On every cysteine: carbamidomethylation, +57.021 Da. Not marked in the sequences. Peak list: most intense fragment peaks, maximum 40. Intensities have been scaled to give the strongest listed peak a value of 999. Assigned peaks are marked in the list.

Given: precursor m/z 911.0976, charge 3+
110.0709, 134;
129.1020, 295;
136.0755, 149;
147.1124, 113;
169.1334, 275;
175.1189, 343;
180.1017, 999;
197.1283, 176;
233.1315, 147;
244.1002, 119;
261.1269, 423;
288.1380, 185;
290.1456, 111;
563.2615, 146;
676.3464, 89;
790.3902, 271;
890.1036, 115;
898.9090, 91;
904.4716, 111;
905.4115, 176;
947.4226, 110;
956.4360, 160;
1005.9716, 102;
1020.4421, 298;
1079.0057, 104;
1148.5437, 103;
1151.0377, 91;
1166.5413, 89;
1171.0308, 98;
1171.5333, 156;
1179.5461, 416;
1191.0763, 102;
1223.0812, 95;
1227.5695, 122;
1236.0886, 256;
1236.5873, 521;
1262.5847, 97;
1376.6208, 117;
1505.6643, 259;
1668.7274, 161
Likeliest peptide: unknown

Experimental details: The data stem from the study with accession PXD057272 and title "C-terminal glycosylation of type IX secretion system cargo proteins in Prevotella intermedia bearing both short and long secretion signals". Biological source: Prevotella intermedia ATCC 25611 = DSM 20706. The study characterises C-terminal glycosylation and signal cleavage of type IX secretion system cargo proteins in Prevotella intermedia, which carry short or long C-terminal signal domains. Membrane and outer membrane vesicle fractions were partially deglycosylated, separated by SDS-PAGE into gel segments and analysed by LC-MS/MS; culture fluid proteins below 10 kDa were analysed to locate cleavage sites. Recorded for this sample: strain: ATCC 25611; medium: brain-heart infusion and tryptic soy broth with hemin, vitamin K and cysteine; time: 24 h growth. The protease used was trypsin. The peptides were measured on Orbitrap Fusion Lumos.